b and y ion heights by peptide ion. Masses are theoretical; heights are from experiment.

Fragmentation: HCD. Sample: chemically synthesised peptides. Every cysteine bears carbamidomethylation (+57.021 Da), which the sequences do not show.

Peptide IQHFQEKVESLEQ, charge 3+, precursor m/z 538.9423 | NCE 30
147.076 100 y1
242.150 9 b2
276.119 5 y2
379.209 14 b3
456.240 4 b7^2
505.775 4 b8^2
526.277 6 b4
570.296 7 b9^2
613.812 15 b10^2
654.336 8 b5
670.354 10 b11^2
734.875 13 b12^2
783.378 13 b6
911.473 6 b7
1010.542 2 b8
1139.584 3 b9

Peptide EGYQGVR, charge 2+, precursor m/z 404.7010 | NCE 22
175.119 13 y1
187.071 3 b2
230.137 6 y4^2
274.187 6 y2
311.669 13 y5^2
331.209 100 y3
459.267 26 y4
622.331 7 y5
679.352 5 y6

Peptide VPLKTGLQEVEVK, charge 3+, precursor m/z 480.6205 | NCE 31
147.113 41 y1
197.128 11 b2
246.181 55 y2
366.200 5 y6^2
375.224 11 y3
474.292 18 y4
483.785 11 b9^2
533.319 2 b10^2
565.824 57 y10^2
597.840 5 b11^2
603.335 30 y5
622.366 55 y11^2
670.893 100 y12^2
731.393 16 y6
844.477 5 y7
901.499 16 y8
966.562 5 b9
1002.547 39 y9
1130.642 11 y10
1194.673 2 b11

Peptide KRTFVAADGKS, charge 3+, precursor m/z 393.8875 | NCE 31
106.050 20 y1
234.145 20 y2
267.163 24 b4^2
291.166 69 y3
316.698 13 b5^2
352.216 11 b6^2
386.251 13 b3
406.193 67 y4
445.248 9 b8^2
477.230 58 y5
533.319 53 b4
548.267 100 y6
632.388 24 b5
703.425 24 b6
774.462 9 b7
946.510 7 b9

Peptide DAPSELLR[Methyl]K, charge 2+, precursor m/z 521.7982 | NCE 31
187.071 4 b2
317.230 1 y2
380.240 3 y6^2
428.766 100 y7^2
430.314 3 y3
464.285 7 y8^2
543.398 5 y4
672.440 6 y5
759.472 14 y6
856.525 11 y7

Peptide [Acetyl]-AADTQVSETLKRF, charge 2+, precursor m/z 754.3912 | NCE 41
185.092 57 b2
300.119 71 b3
322.187 24 y2
401.167 35 b4
440.748 5 y7^2
450.282 15 y3
529.225 2 b5
563.366 14 y4
628.294 2 b6
662.349 1 y11^2
664.414 38 y5
793.457 20 y6
880.489 100 y7
979.557 56 y8
1107.616 19 y9
1208.663 12 y10
1323.690 7 y11
1394.727 2 y12

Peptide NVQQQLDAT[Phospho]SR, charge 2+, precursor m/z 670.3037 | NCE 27
175.119 14 y1
214.119 89 b2
262.151 58 y2
342.177 87 b3
435.689 8 y7^2
443.165 23 y3
470.236 35 b4
499.719 8 y8^2
514.202 28 y4
563.748 56 y9^2
598.294 34 b5
613.282 17 y10^2
629.229 100 y5
711.378 20 b6
742.313 99 y6
826.405 8 b7
870.372 30 y7
998.430 42 y8
1126.489 30 y9

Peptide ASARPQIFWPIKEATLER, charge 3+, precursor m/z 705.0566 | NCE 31
159.076 4 b2
175.119 34 y1
304.162 4 y2
306.167 10 b6^2
362.709 16 b7^2
386.215 10 b4
417.246 3 y3
423.738 26 y7^2
436.243 19 b8^2
480.280 4 y8^2
518.293 12 y4
528.806 51 y9^2
529.283 35 b9^2
577.809 13 b10^2
589.330 34 y5
611.326 18 b6
621.846 16 y10^2
695.380 10 y11^2
718.373 69 y6
724.410 51 b7
762.920 10 b13^2
798.438 3 b14^2
846.468 82 y7
848.962 3 b15^2
864.478 10 y14^2
871.478 100 b8
942.528 4 y15^2
959.552 28 y8
1056.605 100 y9
1057.558 84 b9
1242.684 10 y10
1267.695 16 b11
1389.753 3 y11

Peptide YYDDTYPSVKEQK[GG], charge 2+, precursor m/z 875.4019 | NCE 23
261.156 11 y1
327.134 5 b2
389.214 2 y2
442.161 5 b3
518.257 2 y3
557.188 10 b4
646.352 12 y4
658.235 16 b5
712.339 11 y11^2
745.420 2 y5
793.870 3 y12^2
821.299 24 b6
832.452 5 y6
929.505 100 y7
1092.568 16 y8
1104.452 3 b9
1193.616 6 y9
1308.643 3 y10
1361.590 2 b11
1423.670 8 y11
1489.648 8 b12

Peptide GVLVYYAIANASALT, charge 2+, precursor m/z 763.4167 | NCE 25
120.066 26 y1
157.097 12 b2
233.150 59 y2
270.181 100 b3
369.250 82 b4
532.313 49 b5
576.299 13 y6
647.336 41 y7
695.376 53 b6
760.420 19 y8
766.413 49 b7
831.457 20 y9
879.497 37 b8
950.535 30 b9
994.520 10 y10
1064.578 11 b10
1135.615 41 b11
1157.584 11 y11
1222.647 13 b12
1293.684 24 b13

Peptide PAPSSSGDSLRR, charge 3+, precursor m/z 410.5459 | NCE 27
169.097 12 b2
175.119 3 y1
266.172 5 y4^2
439.228 6 y8^2
482.744 17 y9^2
531.270 100 y10^2
566.789 19 y11^2

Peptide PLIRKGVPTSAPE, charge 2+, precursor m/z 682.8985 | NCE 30
211.144 3 b2
245.113 100 y2
316.150 8 y3
431.287 2 b8^2
480.329 1 b4
481.811 2 b9^2
525.327 3 b10^2
560.846 26 b11^2
601.283 10 y6
608.424 2 b5
609.372 5 b12^2
764.514 18 b7
861.567 2 b8
962.615 3 b9
1049.647 4 b10
1120.684 45 b11
1154.653 1 y11

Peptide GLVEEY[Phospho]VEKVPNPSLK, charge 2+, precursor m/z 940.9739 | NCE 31
147.113 6 y1
171.113 11 b2
260.197 9 y2
270.181 15 b3
347.229 4 y3
399.224 6 b4
444.282 42 y4
528.266 4 b5
558.325 6 y5
655.377 100 y6
677.344 6 y11^2
741.866 11 y12^2
754.446 30 y7
771.296 10 b6
806.387 16 y13^2
855.921 16 y14^2
870.365 10 b7
882.541 19 y8
999.407 9 b8
1011.583 22 y9
1110.652 16 y10
1127.502 6 b9
1226.570 27 b10
1353.681 9 y11
1437.666 7 b12
1482.724 7 y12
1611.767 3 y13

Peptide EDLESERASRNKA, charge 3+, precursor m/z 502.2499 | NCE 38
218.150 1 y2
245.077 10 b2
332.193 1 y3
358.161 1 b3
401.736 11 y7^2
466.257 11 y8^2
509.773 95 y9^2
574.294 100 y10^2
630.836 49 y11^2
646.363 5 y6
688.350 20 y12^2
708.347 3 b12^2